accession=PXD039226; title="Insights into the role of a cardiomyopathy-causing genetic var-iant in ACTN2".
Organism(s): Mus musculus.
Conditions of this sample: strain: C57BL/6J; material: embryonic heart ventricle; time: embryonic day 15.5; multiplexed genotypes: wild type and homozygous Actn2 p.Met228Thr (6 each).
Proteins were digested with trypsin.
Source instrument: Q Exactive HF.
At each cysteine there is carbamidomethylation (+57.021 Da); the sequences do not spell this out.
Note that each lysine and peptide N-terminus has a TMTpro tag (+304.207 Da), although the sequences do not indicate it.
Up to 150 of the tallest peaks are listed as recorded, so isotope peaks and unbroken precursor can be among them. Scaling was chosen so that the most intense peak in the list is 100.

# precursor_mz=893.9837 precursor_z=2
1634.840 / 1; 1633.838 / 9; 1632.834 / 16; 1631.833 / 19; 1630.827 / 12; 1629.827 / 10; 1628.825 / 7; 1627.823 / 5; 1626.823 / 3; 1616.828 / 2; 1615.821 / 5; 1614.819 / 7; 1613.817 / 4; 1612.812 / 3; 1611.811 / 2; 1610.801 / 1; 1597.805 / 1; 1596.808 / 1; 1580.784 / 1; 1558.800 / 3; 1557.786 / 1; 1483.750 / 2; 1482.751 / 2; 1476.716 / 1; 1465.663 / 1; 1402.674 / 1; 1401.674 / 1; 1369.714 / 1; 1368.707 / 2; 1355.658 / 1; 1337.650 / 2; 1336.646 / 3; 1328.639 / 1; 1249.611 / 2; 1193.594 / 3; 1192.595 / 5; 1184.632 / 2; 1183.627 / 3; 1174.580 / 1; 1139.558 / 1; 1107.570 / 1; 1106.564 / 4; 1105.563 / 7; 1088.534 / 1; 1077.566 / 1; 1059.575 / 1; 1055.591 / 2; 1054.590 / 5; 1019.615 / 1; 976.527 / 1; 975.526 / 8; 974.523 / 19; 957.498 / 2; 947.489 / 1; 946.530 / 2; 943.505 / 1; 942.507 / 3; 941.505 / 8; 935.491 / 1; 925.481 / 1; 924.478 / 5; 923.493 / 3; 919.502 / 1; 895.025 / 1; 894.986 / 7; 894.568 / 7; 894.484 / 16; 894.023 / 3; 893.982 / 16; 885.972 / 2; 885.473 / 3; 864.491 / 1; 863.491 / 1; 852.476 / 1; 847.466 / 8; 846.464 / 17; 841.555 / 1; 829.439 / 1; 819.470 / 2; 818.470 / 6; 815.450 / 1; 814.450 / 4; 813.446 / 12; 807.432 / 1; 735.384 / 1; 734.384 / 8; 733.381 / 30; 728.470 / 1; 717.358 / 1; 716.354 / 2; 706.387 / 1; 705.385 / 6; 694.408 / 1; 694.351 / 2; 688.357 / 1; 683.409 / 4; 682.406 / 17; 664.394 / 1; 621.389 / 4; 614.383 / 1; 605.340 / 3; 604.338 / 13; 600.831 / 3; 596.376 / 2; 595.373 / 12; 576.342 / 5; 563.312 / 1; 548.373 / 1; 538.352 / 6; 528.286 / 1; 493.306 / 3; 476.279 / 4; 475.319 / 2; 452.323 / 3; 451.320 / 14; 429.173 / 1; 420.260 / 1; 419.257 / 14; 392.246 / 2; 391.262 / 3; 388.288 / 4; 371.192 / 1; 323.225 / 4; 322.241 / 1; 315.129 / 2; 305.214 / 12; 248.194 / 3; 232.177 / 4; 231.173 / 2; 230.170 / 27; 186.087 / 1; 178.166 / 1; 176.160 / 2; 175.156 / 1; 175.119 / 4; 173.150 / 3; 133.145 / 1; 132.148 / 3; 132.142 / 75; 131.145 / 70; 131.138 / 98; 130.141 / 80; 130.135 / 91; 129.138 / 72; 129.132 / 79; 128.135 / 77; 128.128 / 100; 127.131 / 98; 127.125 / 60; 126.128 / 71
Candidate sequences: {"NGQEIQMSGSK": "99%"}
Mods: only the fixed ones
Mass error: -0.7 ppm
Explained intensity: 86%
Bonds covered: 10 of 10
From protein: Myosin-binding protein C, cardiac-type (Mybpc3, O70468)
Residues: 395-405
Taxon: Mus musculus
Order not shown by the fragments: none
Assigned peaks: 451.32: y1 +K, 538.35: y2 +S, 595.37: y3 +G, 682.41: y4 +S, 813.45: y5 +M, 941.51: y6 +Q, 1054.59: y7 +I, 1183.63: y8 +E, 1368.71: y10 +GQ, 419.26: b1 +N, 476.28: b2 +G, 604.34: b3 +Q, 733.38: b4 +E, 846.46: b5 +I, 974.52: b6 +Q, 1105.56: b7 +M, 1192.60: b8 +S, 1249.61: b9 +G, 1336.65: b10 +S, 664.39: y4-H2O, 923.49: y6-H2O, 924.48: y6-NH3, 716.35: b4-NH3, 829.44: b5-NH3, 957.50: b6-NH3, 1088.53: b7-NH3, 1174.58: b8-H2O, 391.26: a1, 576.34: a3, 705.39: a4, 818.47: a5, 946.53: a6, 1077.57: a7, 885.47: p-NH3^2, 893.98: p^2, 186.09: internal-GQ, 315.13: internal-GQE, 371.19: internal-QEI, 305.21: whole tag, 126.13: reporter ion, 127.13: reporter ion, 127.13: reporter ion, 128.13: reporter ion, 128.14: reporter ion, 129.13: reporter ion, 129.14: reporter ion, 130.14: reporter ion, 130.14: reporter ion, 131.14: reporter ion, 131.15: reporter ion, 132.14: reporter ion, 132.15: reporter ion, 133.15: reporter ion, 420.26: b1 13C, 452.32: y1 13C, 596.38: y3 13C, 605.34: b3 13C, 683.41: y4 13C, 706.39: a4 13C, 717.36: b4-NH3 13C, 734.38: b4 13C, 735.38: b4 13C2, 814.45: y5 13C, 815.45: y5 13C2, 819.47: a5 13C, 847.47: b5 13C, 885.97: p-NH3^2 13C, 894.48: p^2 13C, 894.99: p^2 13C2, 925.48: y6-NH3 13C, 942.51: y6 13C, 943.51: y6 13C2, 975.53: b6 13C, 976.53: b6 13C2, 1055.59: y7 13C, 1106.56: b7 13C, 1107.57: b7 13C2, 1184.63: y8 13C, 1193.59: b8 13C, 1337.65: b10 13C, 1369.71: y10 13C